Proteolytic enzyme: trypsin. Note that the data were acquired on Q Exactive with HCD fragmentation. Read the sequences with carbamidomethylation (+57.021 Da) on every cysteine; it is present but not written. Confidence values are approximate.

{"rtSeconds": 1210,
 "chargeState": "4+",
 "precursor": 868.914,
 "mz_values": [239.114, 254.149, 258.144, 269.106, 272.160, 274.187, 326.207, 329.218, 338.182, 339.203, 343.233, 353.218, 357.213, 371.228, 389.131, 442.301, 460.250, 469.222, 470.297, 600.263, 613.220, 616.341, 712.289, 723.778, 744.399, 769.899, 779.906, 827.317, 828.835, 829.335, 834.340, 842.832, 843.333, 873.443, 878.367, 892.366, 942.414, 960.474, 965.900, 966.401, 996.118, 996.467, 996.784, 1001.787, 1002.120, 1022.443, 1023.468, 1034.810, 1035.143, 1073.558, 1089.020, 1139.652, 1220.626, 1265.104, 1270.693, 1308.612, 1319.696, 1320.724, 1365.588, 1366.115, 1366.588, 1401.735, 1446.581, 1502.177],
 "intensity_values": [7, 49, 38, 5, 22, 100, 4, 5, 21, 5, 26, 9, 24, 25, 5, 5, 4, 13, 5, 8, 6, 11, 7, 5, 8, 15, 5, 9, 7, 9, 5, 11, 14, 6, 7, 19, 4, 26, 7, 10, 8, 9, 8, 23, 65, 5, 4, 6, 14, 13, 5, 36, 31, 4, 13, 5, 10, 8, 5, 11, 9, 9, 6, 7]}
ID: ISAVVPMCSHVDHTEHDTHVFISEQGVADVR [probable]
Elemental formula: C148H230N44O49S2; Calculated monoisotopic mass: 3471.6300 Da; Bond coverage: 13 of 30; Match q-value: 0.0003; Order not shown by the fragments: I1-A3, P6-D12, H13-H19, G26-V27, A28-D29, V30-R31
Explained peaks: int HT = 239.114; b3-H2O = 254.149; int SAV = 258.144; b3 = 272.160; y2 = 274.187; int THV = 338.182; a4 = 343.233; b4-H2O = 353.218; int SAVV = 357.213; b4 = 371.228; int PMC = 389.131; a5 = 442.301; y4 = 460.250; b5 = 470.297; int PMCSH = 613.220; y6 = 616.341; int PMCSHV = 712.289; y7 = 744.399; y8 = 873.443; y9 = 960.474; y26³⁺ = 1001.787; y26³⁺ M+1 = 1002.120; y27³⁺ = 1034.810; y27³⁺ M+1 = 1035.143; y10 = 1073.558; y19²⁺ = 1089.020; y11 = 1220.626; y12 = 1319.696; y26²⁺ = 1502.177